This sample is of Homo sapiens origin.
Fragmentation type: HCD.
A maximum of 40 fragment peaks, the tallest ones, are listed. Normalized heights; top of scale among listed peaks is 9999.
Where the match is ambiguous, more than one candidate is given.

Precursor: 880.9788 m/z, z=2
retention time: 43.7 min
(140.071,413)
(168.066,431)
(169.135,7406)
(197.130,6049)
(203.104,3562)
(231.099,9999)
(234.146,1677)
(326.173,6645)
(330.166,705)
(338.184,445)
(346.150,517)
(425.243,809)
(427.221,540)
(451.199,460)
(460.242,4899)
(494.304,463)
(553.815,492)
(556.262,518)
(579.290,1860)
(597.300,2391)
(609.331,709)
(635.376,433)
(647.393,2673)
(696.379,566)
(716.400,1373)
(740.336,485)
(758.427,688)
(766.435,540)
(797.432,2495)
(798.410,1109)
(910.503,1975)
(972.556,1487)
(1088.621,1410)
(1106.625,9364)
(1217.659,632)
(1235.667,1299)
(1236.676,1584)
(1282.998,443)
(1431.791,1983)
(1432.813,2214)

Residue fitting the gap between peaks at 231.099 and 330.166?
The separation is 99.067, consistent with valine (V) at residue mass 99.068.

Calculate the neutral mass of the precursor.
1759.943 Da, obtained as 2 × (m/z − 1.00728).

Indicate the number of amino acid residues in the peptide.
The peptide has 16 residues.

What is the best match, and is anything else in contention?
TEVPVEPVLTVHPESK
Confidence: high
Other contenders: none close

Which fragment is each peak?
* 234.146 = y2 +SK
* 460.242 = y4 +PE
* 597.300 = y5 +H
* 910.503 = y8 +LTV
* 1106.625 = y10 +PV
* 553.815 = y10++
* 1235.667 = y11 +E
* 1431.791 = y13 +PV
* 716.400 = y13++
* 231.099 = b2 +TE
* 330.166 = b3 +V
* 427.221 = b4 +P
* 579.290 = y5-H2O
* 1088.621 = y10-H2O
* 1217.659 = y11-H2O
* 609.331 = y11-H2O++
* 203.104 = a2
* 169.135 = internal VP-CO
* 197.130 = internal VP
* 326.173 = internal EVP
* 338.184 = internal TVH
* 425.243 = internal EVPV
* 451.199 = internal HPES
* 635.376 = internal PVEPVL
* 647.393 = internal PVLTVH
* 1236.676 = y11 M+1

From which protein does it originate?
Pinin (PNN, Q9H307), residues 538 to 553.

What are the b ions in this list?
b2, b3 and b4.

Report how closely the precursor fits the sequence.
The calculated value is m/z 880.9751, and the resulting error is +4.2 ppm.